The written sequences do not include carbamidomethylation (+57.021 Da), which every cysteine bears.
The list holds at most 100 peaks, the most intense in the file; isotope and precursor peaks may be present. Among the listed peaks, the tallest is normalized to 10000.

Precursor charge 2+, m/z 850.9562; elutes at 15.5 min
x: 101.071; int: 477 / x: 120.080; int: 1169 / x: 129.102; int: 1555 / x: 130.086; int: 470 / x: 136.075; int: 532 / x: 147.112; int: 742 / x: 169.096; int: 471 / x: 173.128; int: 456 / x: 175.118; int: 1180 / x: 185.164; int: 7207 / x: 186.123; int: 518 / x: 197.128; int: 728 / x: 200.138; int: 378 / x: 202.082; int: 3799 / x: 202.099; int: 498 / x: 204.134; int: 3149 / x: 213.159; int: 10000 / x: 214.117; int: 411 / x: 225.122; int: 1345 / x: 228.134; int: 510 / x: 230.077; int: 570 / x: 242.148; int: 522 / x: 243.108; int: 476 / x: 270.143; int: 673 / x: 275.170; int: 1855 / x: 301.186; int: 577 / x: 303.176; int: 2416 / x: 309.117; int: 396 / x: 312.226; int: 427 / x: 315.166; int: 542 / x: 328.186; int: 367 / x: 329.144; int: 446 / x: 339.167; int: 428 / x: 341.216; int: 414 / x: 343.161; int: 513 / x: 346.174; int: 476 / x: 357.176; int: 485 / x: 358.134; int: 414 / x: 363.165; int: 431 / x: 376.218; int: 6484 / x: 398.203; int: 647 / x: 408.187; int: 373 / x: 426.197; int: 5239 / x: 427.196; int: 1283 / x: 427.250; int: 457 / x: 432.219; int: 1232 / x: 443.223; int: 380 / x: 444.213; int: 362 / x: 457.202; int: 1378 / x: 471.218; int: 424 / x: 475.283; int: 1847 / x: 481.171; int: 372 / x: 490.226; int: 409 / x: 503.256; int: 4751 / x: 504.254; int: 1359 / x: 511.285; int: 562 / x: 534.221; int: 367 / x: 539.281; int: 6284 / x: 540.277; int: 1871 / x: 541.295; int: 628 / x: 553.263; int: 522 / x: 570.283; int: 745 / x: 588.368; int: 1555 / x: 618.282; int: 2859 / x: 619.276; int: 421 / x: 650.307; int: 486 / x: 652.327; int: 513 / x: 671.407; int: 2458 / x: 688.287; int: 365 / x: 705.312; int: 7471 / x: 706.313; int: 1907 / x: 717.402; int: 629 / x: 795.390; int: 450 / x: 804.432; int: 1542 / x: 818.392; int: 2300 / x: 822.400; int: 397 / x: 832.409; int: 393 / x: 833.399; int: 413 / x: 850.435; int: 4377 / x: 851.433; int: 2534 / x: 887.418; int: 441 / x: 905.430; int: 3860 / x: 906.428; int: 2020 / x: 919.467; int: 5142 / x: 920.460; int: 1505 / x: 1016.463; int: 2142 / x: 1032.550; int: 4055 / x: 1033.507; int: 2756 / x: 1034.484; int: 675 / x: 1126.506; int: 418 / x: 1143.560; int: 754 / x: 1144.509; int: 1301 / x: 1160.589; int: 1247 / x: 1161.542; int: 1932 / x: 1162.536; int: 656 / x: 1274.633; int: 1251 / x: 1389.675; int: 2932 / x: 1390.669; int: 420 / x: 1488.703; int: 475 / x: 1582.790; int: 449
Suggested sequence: VLVDNQLDSELVTAGK
Probability: 99%
PTMs: none
Molecular formula: C73H125N19O27
Precursor mass error: -0.8 ppm
Intensity explained: 37%
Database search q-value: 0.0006
Source protein: ZZ-type zinc finger-containing protein (DDB_G0276057, Q75JM6)
Position in protein: 6-21
Measured neutral mass: 1699.898 Da
Order not fixed by the main ion series: V1-L2
Interpreted peaks: b2+ = 213.159; a2+ = 185.164; y4+ = 376.218; y9+ = 919.467; y10+ = 1032.550; y2+ = 204.134; y13+ = 1389.675; y3+ = 275.170; y5+ = 475.283; y1-H2O+ = 129.102; y6+ = 588.368; y8+ = 804.432; int(VDNQ) = 457.202; y1+ = 147.112; y7+ = 717.402; b5+ = 541.295; y2-H2O+ = 186.123; b6-NH3+ = 652.327; int(QLD) = 357.176; imm. Q = 101.071; y1-NH3+ = 130.086; b4+ = 427.250; int(VDN) = 329.144; b3+ = 312.226; int(DNQL) = 471.218; y13+ isotope = 1390.669; int(DNQ) = 358.134; int(LVD) = 328.186

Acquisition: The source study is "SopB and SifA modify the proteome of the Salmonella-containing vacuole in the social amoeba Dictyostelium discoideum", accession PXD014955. Species listed for the study: Dictyostelium discoideum and Salmonella enterica subsp. enterica serovar Typhimurium str. 14028S. Sample conditions: fraction: gel slice 4. The protease here was trypsin. These are HCD spectra acquired on Q Exactive.